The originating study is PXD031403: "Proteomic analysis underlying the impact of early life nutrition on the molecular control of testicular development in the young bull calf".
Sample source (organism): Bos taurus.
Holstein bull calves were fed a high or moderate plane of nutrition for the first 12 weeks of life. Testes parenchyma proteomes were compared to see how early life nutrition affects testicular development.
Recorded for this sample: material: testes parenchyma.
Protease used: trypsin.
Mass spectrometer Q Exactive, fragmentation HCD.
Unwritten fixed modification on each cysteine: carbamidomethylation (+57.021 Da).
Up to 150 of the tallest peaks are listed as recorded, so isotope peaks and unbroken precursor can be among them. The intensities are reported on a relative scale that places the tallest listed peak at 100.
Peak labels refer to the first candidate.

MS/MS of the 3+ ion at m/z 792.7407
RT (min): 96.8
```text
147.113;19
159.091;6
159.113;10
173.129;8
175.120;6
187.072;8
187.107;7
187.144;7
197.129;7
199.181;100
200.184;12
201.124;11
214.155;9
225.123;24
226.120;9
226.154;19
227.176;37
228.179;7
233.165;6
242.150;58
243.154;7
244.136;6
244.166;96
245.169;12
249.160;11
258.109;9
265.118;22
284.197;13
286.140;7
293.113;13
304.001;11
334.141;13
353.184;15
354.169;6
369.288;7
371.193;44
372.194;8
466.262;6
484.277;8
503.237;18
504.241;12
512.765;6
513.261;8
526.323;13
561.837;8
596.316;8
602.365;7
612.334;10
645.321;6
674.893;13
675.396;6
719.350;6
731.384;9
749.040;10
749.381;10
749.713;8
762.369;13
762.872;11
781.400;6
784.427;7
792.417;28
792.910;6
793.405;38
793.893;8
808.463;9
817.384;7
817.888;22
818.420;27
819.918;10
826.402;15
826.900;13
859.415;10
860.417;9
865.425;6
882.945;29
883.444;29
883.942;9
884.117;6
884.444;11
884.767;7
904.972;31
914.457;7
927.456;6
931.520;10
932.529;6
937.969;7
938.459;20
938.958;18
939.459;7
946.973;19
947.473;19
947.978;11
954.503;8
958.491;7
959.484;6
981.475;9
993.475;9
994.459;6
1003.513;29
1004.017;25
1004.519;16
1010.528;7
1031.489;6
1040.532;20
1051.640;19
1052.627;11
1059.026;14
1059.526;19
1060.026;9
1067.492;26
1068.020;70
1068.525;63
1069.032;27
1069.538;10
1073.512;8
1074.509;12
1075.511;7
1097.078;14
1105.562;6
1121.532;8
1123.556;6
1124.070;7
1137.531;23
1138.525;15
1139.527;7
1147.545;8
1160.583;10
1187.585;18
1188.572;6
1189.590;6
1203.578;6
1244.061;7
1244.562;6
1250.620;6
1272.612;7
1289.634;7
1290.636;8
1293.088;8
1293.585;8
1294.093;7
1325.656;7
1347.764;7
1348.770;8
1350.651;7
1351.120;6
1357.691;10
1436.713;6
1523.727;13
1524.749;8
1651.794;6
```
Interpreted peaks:
ion	m/z
y1	147.113
a2	214.155
b2-NH3	225.123
b2	242.150
b2 isotope	243.154
b3-H2O	353.184
b3-NH3	354.169
b3	371.193
b3 isotope	372.194
y8^2+	466.262
b4	484.277
y5	602.365
b5	612.334
y11^2+	645.321
y13^2+	762.369
y13^2+ isotope	762.872
y14-NH3^2+	817.888
y14^2+	826.402
y14^2+ isotope	826.900
y15^2+	882.945
y15^2+ isotope	883.444
y15^2+ 2nd isotope	883.942
y15^2+ 3rd isotope	884.444
y8	931.520
y8 isotope	932.529
y16-H2O^2+	937.969
y16-NH3^2+	938.459
y16-NH3^2+ isotope	938.958
y16-NH3^2+ 2nd isotope	939.459
y16^2+	946.973
y16^2+ isotope	947.473
y16^2+ 2nd isotope	947.978
y17^2+	1003.513
y17^2+ isotope	1004.017
y17^2+ 2nd isotope	1004.519
y18-H2O^2+	1059.026
y18-H2O^2+ isotope	1059.526
y18-H2O^2+ 2nd isotope	1060.026
y19-NH3^2+	1123.556
y10	1160.583
y11-NH3	1272.612
y11	1289.634
y11 isotope	1290.636
y12	1436.713
y13	1523.727
y14	1651.794
Top hit: LQELQIQSFENDLSELRADK
Confidence: very strong
Other possibilities: -
Calculated mass: 2375.1969 Da | Precursor mass error: +1.4 ppm | Share of listed intensity explained: 33% | Bonds covered: 12 of 19 | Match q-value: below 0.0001 | Source protein: Laminin subunit gamma 3 (LAMC3, F1N0T1) | Position in protein: 1546-1565 | Taxon: Bos taurus | Precursor neutral mass: 2375.200 Da
Likely interfering peptide: LLGILDVENIPCAR (2+), giving y1 175.120, b2 227.176, b3 284.197, y4 503.237, y7 859.415, y9 1073.512